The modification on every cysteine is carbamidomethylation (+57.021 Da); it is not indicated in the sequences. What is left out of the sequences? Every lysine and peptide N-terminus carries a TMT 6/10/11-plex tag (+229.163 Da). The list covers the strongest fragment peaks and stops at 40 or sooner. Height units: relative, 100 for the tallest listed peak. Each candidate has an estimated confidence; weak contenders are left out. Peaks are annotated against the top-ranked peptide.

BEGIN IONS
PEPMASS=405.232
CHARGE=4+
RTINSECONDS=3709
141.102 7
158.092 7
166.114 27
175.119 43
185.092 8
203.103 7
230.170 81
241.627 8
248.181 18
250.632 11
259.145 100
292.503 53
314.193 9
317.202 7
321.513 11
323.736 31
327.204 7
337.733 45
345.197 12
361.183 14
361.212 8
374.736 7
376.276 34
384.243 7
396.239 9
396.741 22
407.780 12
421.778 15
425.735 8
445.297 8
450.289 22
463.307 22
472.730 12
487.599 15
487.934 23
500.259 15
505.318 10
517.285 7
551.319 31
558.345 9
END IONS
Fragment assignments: 158.092: y1-17, 166.114: y2^2, 175.119: y1, 230.170: tag ion, 250.632: y4-17^2, 259.145: y4^2, 314.193: y2-17, 317.202: b1, 337.733: b2^2, 421.778: b4^2, 450.289: b5^2, 472.730: y9^2, 500.259: y4-17, 517.285: y4, 551.319: b7^2
First choice: SKPAGSDGERR - 99%
Mods: only the fixed ones
Calculated mass: 1616.9000 Da
Intensity explained: 54%
Species: Homo sapiens

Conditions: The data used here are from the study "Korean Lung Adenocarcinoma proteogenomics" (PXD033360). Source species: Homo sapiens. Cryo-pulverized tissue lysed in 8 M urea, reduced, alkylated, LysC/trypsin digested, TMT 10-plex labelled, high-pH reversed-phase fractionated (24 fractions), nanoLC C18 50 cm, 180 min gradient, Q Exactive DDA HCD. The sample: material: lung tissue; clinical group: never-smoker lung adenocarcinoma without EGFR or ALK alteration; extract: tryptic peptides, high-pH reversed-phase fraction, global proteome; fraction: 20. The peptides result from digestion with trypsin. Fragmentation by HCD; spectra measured on Q Exactive.